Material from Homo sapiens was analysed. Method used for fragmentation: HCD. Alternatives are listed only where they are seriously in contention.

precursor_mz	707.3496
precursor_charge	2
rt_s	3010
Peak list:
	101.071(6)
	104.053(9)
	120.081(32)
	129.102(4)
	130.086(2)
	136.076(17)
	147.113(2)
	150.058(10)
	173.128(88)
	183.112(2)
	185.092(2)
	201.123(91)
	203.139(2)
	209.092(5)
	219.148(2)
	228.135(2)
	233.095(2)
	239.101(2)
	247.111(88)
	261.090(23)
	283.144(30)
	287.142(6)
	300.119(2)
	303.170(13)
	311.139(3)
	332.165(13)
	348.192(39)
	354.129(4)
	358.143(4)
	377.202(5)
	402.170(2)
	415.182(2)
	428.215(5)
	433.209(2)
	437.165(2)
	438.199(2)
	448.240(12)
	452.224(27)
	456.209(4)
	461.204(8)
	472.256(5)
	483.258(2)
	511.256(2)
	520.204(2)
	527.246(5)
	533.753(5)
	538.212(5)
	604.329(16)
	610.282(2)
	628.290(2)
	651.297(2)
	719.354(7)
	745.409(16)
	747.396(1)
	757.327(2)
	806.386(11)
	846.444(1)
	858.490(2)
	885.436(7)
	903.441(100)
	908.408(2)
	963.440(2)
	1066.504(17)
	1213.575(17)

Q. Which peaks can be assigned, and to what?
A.
147.113,y1
377.202,y3
448.240,y4
604.329,y6
719.354,y7
806.386,y8
903.441,y9
452.224,y9^2
1066.504,y10
533.753,y10^2
1213.575,y11
201.123,b2
348.192,b3
511.256,b4
129.102,y1-H2O
130.086,y1-NH3
885.436,y9-H2O
183.112,b2-H2O
173.128,a2
483.258,a4
185.092,int PS
228.135,int GVA
283.144,int FY-CO
300.119,int PSD
311.139,int FY
456.209,int PSDGV
527.246,int PSDGVA
120.081,immonium F
136.076,immonium Y

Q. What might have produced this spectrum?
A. TVFYPSDGVATEK
Certainty: 0.99
Other possibilities: none

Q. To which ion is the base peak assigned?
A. Ion: y9. m/z: 903.441. Corresponds to the last 9 residues (PSDGVATEK), charge 1+.

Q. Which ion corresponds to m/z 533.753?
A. m/z 533.753 represents y10^2, namely the last 10 residues (YPSDGVATEK), charge 2+.

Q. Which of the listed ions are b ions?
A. b2, b3 and b4.